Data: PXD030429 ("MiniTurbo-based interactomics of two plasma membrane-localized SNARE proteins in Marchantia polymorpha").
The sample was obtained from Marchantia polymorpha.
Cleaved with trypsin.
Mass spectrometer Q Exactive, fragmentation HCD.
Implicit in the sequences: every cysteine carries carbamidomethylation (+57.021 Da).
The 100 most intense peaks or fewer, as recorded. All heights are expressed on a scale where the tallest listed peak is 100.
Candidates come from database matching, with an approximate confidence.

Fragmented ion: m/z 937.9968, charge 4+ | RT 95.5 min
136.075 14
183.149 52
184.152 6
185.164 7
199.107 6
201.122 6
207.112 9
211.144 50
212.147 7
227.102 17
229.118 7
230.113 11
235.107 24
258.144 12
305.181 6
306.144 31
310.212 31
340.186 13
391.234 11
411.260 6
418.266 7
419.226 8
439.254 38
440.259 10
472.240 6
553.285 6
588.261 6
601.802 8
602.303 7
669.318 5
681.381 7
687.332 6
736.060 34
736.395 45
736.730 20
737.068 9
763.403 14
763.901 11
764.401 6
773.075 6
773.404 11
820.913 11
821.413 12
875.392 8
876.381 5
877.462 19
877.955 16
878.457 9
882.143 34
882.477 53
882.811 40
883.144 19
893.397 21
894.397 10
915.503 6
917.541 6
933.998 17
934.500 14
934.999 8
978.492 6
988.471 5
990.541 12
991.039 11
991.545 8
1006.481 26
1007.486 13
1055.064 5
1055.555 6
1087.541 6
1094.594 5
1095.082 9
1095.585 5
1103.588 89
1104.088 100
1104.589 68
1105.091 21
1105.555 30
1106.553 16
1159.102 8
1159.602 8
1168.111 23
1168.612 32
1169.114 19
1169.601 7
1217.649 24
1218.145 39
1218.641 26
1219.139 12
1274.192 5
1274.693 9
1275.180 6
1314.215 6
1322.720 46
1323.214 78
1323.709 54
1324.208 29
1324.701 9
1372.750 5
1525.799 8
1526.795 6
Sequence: YAAISQDSGLVPIVEPEILLDGEHGIDRTLEIASK, probability 0.99
PTMs: none | Chemical formula: C166H270N42O56 | Calculated monoisotopic mass: 3747.9571 Da | Error: +0.3 ppm | Explained intensity: 92% | Bond coverage: 19 of 34 | Protein: Fructose-bisphosphate aldolase (AXG93_4542s1060, A0A176W271) | Species: Marchantia polymorpha | Order not shown by the fragments: Y1-A2, S5-G9, G22-D27, R28-E31, A33-K35
Annotated peaks: imm(Y) = 136.075; PI-CO internal = 183.149; PI-CO internal isotope = 184.152; EP-CO internal = 199.107; y4-NH3(2+) = 201.122; a2 = 207.112; PI internal = 211.144; PI internal isotope = 212.147; EP internal = 227.102; VE internal = 229.118; b2 = 235.107; SGL internal = 258.144; y3 = 305.181; b3 = 306.144; LVP internal = 310.212; PEI internal = 340.186; a4 = 391.234; y4 = 418.266; b4 = 419.226; PIVE internal = 439.254; PIVE internal isotope = 440.259; PEILLD internal = 681.381; y20(3+) = 736.060; y20(3+) isotope = 736.395; y20(3+) 2nd isotope = 736.730; y20(3+) 3rd isotope = 737.068; y14(2+) = 763.403; y14(2+) isotope = 763.901; y14(2+) 2nd isotope = 764.401; y15(2+) = 820.913; y15(2+) isotope = 821.413; b9-H2O = 875.392; b9-NH3 = 876.381; y16(2+) = 877.462; y24(3+) = 882.143; y24(3+) isotope = 882.477; y24(3+) 2nd isotope = 882.811; y24(3+) 3rd isotope = 883.144; b9 = 893.397; b9 isotope = 894.397; y8 = 917.541; y17(2+) = 933.998; y17(2+) isotope = 934.500; y17(2+) 2nd isotope = 934.999; a10 = 978.492; b10-H2O = 988.471; y18(2+) = 990.541; y18(2+) isotope = 991.039; y18(2+) 2nd isotope = 991.545; b10 = 1006.481; b10 isotope = 1007.486; y19(2+) = 1055.064; b11-H2O = 1087.541; y20-H2O(2+) = 1094.594; y20-NH3(2+) = 1095.082; y20-NH3(2+) isotope = 1095.585; y20(2+) = 1103.588; y20(2+) isotope = 1104.088; y20(2+) 2nd isotope = 1104.589; y20(2+) 3rd isotope = 1105.091; b11 = 1105.555; b11 isotope = 1106.553; y21-H2O(2+) = 1159.102; y21-H2O(2+) isotope = 1159.602; y21(2+) = 1168.111; y21(2+) isotope = 1168.612; y21(2+) 2nd isotope = 1169.114; y22(2+) = 1217.649; y22(2+) isotope = 1218.145; y22(2+) 2nd isotope = 1218.641; y22(2+) 3rd isotope = 1219.139; y23(2+) = 1274.192; y23(2+) isotope = 1274.693; y24-NH3(2+) = 1314.215; y24(2+) = 1322.720; y24(2+) isotope = 1323.214; y24(2+) 2nd isotope = 1323.709; y24(2+) 3rd isotope = 1324.208; y14 = 1525.799; y14 isotope = 1526.795